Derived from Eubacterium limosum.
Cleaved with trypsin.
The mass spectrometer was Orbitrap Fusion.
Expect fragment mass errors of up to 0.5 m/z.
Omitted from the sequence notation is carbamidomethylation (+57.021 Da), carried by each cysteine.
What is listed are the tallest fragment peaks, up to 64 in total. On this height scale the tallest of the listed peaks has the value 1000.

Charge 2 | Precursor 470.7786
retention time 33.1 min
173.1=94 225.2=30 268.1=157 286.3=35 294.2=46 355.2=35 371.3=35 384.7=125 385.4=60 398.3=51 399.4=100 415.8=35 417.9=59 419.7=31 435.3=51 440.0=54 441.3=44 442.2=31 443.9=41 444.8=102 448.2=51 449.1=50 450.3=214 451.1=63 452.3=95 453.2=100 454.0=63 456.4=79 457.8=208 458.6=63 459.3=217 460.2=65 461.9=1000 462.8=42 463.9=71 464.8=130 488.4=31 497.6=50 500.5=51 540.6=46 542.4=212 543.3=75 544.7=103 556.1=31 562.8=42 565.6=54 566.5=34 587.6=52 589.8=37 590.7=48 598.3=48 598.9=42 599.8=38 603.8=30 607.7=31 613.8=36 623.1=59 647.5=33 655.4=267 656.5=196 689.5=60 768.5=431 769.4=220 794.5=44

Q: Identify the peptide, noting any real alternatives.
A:
  ATILTFFK | very strong

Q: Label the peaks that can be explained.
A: 294.2 (y2), 441.3 (y3), 542.4 (y4), 655.4 (y5), 768.5 (y6), 384.7 (y6²⁺), 173.1 (b2), 286.3 (b3), 399.4 (b4), 647.5 (b6), 794.5 (b7), 268.1 (b3-H2O), 461.9 (parent-H2O²⁺), 543.3 (y4 isotope), 769.4 (y6 isotope)

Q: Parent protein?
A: Prepilin-type cleavage/methylation domain-containing protein (B2M23_05895, A0AAC9QSV7), residues 87 to 94.